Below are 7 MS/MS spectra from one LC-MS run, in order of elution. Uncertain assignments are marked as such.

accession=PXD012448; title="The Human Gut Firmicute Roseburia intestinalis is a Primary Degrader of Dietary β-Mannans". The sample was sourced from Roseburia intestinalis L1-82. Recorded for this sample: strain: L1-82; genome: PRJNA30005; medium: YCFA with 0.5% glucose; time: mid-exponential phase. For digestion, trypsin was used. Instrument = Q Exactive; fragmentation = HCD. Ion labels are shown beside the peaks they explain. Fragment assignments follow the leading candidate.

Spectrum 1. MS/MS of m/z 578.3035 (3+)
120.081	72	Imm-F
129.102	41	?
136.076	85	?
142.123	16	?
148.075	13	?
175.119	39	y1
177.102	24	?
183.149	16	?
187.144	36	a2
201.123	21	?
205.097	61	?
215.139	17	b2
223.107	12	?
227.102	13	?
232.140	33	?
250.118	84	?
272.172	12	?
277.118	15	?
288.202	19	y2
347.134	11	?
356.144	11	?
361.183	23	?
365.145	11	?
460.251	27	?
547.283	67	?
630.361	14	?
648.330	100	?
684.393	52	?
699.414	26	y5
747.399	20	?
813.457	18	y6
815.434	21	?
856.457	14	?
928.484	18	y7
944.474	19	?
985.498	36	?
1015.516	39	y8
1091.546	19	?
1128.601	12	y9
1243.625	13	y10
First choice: ITGFADLSDNPK[Carbamidomethyl]EIR (confidence 65%) / ITGFADLSDNPKE[Carbamidomethyl]IR (confidence 10%)

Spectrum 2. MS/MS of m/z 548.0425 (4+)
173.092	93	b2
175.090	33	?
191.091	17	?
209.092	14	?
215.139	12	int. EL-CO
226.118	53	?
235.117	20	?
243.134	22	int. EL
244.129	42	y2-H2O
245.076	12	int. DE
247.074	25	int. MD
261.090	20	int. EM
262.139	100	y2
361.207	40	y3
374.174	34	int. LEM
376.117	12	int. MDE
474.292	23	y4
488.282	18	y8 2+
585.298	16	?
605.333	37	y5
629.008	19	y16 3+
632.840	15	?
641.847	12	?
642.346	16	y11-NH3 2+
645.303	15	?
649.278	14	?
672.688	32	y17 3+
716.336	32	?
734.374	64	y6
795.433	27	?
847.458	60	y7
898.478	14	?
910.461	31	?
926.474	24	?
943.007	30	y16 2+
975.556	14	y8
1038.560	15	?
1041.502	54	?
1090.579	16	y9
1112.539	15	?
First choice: TAMDELRAPIDKLEMLVDK picked at isotope +1 (confidence 99%)
Chemical formula: C94H162N24O31S2
Matched intensity: 64%

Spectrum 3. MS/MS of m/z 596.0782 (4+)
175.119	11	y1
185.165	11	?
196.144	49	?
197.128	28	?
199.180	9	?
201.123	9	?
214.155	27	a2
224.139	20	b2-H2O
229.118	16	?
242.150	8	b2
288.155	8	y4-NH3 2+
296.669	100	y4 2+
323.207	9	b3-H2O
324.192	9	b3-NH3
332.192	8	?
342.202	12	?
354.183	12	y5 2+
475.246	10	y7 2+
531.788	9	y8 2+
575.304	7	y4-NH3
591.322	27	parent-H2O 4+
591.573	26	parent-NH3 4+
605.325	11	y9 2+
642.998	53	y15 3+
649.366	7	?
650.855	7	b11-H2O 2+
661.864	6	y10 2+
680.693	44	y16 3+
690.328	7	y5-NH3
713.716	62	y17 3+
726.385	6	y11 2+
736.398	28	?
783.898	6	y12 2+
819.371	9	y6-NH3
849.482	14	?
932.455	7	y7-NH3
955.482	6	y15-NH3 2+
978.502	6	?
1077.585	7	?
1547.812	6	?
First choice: QIVLGFRDELFLLEDFRNR picked at isotope +1 (confidence 99%)
Chemical formula: C109H170N30O30
Matched intensity: 71%

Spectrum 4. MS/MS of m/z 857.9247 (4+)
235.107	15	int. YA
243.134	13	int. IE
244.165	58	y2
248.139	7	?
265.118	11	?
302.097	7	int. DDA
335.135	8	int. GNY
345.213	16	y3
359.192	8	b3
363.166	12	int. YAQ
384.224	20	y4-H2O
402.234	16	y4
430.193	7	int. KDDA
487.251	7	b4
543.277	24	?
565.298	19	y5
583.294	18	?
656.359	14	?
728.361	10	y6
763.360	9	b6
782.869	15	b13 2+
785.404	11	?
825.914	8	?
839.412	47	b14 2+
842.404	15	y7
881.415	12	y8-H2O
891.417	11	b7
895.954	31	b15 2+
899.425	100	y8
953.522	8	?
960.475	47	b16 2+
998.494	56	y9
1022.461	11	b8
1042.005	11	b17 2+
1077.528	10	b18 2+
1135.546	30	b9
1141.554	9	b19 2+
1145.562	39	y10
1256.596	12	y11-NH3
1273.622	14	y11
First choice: TKEQFEQMIKDDALIEYAQFVGNYYGTPK picked at isotope +2 (confidence 99%)
Chemical formula: C156H232N36O49S
Matched intensity: 87%

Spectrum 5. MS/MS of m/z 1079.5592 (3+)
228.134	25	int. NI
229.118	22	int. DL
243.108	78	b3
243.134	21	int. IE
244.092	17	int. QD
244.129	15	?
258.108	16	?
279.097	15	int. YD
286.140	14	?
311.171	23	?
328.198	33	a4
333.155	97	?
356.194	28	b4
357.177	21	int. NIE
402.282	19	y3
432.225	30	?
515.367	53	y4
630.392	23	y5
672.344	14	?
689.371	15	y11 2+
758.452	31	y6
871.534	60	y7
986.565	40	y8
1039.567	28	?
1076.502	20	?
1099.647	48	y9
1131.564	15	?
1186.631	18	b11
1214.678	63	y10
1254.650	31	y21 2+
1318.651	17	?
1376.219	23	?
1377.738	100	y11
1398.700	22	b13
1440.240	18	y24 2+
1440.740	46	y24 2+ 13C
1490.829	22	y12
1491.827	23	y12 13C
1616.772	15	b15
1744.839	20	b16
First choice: GANIEELGVRFPDMSQIYDLDLQDIVKR picked at isotope +2 (confidence 99%)
Chemical formula: C142H228N38O46S
Matched intensity: 75%

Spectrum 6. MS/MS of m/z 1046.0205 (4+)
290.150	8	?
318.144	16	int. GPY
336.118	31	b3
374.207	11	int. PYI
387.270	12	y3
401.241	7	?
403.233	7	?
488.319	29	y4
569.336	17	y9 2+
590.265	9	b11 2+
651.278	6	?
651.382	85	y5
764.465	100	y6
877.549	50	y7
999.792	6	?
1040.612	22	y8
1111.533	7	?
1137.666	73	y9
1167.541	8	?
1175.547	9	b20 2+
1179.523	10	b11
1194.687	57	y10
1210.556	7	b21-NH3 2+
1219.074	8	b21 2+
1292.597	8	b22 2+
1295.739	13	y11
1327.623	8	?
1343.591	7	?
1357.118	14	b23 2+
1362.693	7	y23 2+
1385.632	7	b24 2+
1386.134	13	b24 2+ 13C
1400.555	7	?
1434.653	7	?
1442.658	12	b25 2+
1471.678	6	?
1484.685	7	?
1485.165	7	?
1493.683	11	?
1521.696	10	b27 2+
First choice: YGDLSNQASKDYIFDIDRFTSFEGNTGPYILYTIVR picked at isotope +2 (confidence 90%)
Chemical formula: C191H280N46O60
Matched intensity: 85%

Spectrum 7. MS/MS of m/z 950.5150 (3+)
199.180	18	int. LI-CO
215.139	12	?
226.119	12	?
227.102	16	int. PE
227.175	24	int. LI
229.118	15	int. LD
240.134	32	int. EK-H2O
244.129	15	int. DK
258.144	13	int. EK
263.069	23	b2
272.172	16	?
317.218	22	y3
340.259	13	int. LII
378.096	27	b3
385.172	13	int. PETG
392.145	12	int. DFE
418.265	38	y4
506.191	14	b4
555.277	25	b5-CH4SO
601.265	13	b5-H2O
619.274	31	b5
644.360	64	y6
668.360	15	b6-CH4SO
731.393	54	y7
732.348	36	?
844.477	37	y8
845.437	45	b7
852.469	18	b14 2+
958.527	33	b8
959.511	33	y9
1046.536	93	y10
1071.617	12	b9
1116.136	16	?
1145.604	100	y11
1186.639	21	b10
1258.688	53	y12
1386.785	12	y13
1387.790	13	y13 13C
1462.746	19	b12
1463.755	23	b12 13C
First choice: M[Oxidation]DDKLIIILDFEKIVSDISPETGLK picked at isotope +1 (confidence 99%)
Chemical formula: C128H214N28O42S
Matched intensity: 92%